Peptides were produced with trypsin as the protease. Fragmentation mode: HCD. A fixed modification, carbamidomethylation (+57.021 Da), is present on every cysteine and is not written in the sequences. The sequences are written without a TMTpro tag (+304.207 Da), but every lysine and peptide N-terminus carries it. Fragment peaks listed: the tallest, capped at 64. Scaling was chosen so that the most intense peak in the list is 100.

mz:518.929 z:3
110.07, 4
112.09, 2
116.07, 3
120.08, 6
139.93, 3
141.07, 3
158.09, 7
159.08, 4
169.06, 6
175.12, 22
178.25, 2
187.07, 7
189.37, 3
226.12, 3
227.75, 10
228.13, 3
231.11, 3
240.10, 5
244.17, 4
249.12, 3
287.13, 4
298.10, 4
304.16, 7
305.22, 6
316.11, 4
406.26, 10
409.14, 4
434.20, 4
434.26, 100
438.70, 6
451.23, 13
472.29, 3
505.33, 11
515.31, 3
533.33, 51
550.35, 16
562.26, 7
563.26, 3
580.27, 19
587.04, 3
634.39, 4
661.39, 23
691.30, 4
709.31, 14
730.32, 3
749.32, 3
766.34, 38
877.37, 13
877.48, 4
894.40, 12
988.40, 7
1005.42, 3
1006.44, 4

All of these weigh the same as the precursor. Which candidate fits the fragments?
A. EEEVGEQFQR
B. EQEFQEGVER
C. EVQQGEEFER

Chosen: C (EVQQGEEFER).

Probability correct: 99%
Peak annotations:
m/z 112.09: immonium R-NH3
m/z 120.08: immonium F
m/z 158.09: y1-NH3
m/z 159.08: int. GE-CO
m/z 169.06: int. GE-H2O
m/z 175.12: y1
m/z 187.07: int. GE
m/z 226.12: y3++
m/z 228.13: int. VQ
m/z 287.13: y2-NH3
m/z 298.10: int. GEE-H2O
m/z 304.16: y2
m/z 305.22: whole tag
m/z 316.11: int. GEE
m/z 406.26: a1
m/z 434.20: y3-NH3
m/z 434.26: b1
m/z 438.70: y7-H2O++
m/z 451.23: y3
m/z 505.33: a2
m/z 515.31: b2-H2O
m/z 533.33: b2
m/z 562.26: y4-H2O
m/z 580.27: y4
m/z 661.39: b3
m/z 691.30: y5-H2O
m/z 709.31: y5
m/z 749.32: y6-NH3
m/z 766.34: y6
m/z 877.37: y7-NH3
m/z 894.40: y7
m/z 1005.42: y8-NH3